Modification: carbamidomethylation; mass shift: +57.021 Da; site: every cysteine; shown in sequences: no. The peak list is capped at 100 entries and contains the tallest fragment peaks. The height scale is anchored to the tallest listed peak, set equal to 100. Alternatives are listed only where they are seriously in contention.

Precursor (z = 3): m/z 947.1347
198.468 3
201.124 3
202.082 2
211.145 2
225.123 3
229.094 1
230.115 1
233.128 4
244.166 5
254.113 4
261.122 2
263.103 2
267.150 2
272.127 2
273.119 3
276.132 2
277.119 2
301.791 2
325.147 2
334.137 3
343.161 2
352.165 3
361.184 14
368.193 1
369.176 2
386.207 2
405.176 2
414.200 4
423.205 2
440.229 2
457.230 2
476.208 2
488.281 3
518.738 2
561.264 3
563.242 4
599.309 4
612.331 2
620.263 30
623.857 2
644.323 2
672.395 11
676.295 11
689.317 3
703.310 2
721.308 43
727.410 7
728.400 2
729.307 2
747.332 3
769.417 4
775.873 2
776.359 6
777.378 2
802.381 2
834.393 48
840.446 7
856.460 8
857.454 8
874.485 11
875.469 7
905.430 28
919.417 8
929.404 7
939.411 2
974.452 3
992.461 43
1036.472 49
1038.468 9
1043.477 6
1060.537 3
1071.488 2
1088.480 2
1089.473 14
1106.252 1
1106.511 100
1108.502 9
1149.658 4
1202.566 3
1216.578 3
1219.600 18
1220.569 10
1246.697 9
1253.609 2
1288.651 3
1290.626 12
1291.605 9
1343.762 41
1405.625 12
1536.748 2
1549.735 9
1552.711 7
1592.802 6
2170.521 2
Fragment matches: 361.184: y3+ +ADR | 476.208: y4+ +D | 563.242: y5+ +S | 620.263: y6+ +G | 721.308: y7+ +T | 834.393: y8+ +L | 905.430: y9+ +A | 992.461: y10+ +S | 1106.511: y11+ +N | 1219.600: y12+ +I | 1290.626: y13+ +A | 1552.711: y15+ +FD | 599.309: b5+ | 727.410: b6+ +K | 874.485: b7+ +F | 273.119: y2-NH3+ | 974.452: y10-H2O+ | 1088.480: y11-H2O+ | 1089.473: y11-NH3+ | 1202.566: y12-NH3+ | 225.123: b2-H2O+ | 856.460: b7-H2O+ | 857.454: b7-NH3+ | 802.381: b15-NH3++ | 202.082: int NS | 229.094: int NN | 230.115: int SAA | 263.103: int FD | 334.137: int AFD | 343.161: int PSSA | 405.176: int AAFD | 414.200: int DAIN | 561.264: int PSSAAF
Putative peptide: [Acetyl]-SLKNNKFPSSAAFDAINSALTGSDADR
Posterior probability: 98%
Modifications: acetylation on the N-terminus
Formula: C121H191N35O44
Share of listed intensity explained: 57%
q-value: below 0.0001
Taxon: Sordaria macrospora
Neutral mass: 2838.382 Da

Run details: The analysed material came from Sordaria macrospora. Recorded for this sample: strain: R19027 (wild type); genotype: wild type; genome: PRJNA391581; material: mycelium; time: 7 days; medium: BMM liquid medium; method: trypsin digestion, pH 8. Digested with trypsin.